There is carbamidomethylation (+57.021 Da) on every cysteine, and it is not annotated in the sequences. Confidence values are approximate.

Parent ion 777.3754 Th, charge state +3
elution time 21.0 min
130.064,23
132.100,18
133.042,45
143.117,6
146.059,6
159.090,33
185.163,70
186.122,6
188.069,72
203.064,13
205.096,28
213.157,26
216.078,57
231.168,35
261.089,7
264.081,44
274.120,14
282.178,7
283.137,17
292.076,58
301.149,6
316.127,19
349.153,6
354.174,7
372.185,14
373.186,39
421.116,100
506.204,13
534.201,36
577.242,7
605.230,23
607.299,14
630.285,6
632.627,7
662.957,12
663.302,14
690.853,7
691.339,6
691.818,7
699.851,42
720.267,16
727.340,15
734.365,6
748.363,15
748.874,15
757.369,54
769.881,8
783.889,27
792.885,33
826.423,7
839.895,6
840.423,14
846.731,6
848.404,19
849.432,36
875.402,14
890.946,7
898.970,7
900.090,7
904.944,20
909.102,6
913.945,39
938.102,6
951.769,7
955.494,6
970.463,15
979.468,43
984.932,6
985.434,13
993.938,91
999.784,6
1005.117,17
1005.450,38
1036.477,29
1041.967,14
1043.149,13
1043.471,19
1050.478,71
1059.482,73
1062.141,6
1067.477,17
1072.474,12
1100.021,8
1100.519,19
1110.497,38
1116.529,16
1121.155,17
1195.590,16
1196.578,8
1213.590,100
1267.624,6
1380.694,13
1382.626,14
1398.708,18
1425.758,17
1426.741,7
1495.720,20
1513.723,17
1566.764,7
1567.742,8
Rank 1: VLCMELAN[+0.9840]GKPQIRSGPECGL [0.99]
Mods: deamidation on N8; Chemical formula: C97H164N28O32S3; Bond coverage: 12 of 20; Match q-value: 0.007; Species: Mus musculus; Observed mass: 2329.104 Da; Order taken from the database: V1-L2, G9-K10, Q12-I13, R14-E18, C19-G20
What each peak is:
m/z 132.100: y1
m/z 133.042: imm(C(cam))
m/z 185.163: a2
m/z 186.122: int. GK
m/z 213.157: b2
m/z 261.089: int. ME
m/z 264.081: int. CM-28
m/z 274.120: int. LC
m/z 292.076: int. CM
m/z 301.149: int. N[+0.9840]GK
m/z 349.153: y3
m/z 372.185: int. AN[+0.9840]GK
m/z 373.186: b3
m/z 421.116: int. CME
m/z 534.201: int. LCME
m/z 607.299: y11^2
m/z 663.302: b12-17^2
m/z 690.853: y13-18^2
m/z 691.339: y13-17^2
m/z 699.851: y13^2
m/z 748.363: y14-18^2
m/z 757.369: y14^2
m/z 783.889: y15-18^2
m/z 792.885: y15^2
m/z 840.423: y16-18^2
m/z 849.432: y16^2
m/z 875.402: y8
m/z 904.944: y17-18^2
m/z 913.945: y17^2
m/z 970.463: y9-18
m/z 979.468: y18^2
m/z 1050.478: y19-18^2
m/z 1059.482: y19^2
m/z 1100.021: b20^2
m/z 1100.519: b10-17
m/z 1116.529: y10
m/z 1195.590: y11-18
m/z 1196.578: b11-18
m/z 1213.590: y11
m/z 1380.694: y13-18
m/z 1398.708: y13
m/z 1495.720: y14-18
m/z 1513.723: y14
m/z 1566.764: y15-18
m/z 1567.742: y15-17

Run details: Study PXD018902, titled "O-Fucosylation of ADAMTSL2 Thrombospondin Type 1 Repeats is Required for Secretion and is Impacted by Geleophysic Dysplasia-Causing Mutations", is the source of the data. Sample source (organism): Mus musculus. The sample: strain: HEK293T (expression host); material: purified recombinant ADAMTSL2-Myc-6xHis protein. The digest was prepared with chymotrypsin. Note that the data were acquired on Q Exactive with HCD fragmentation.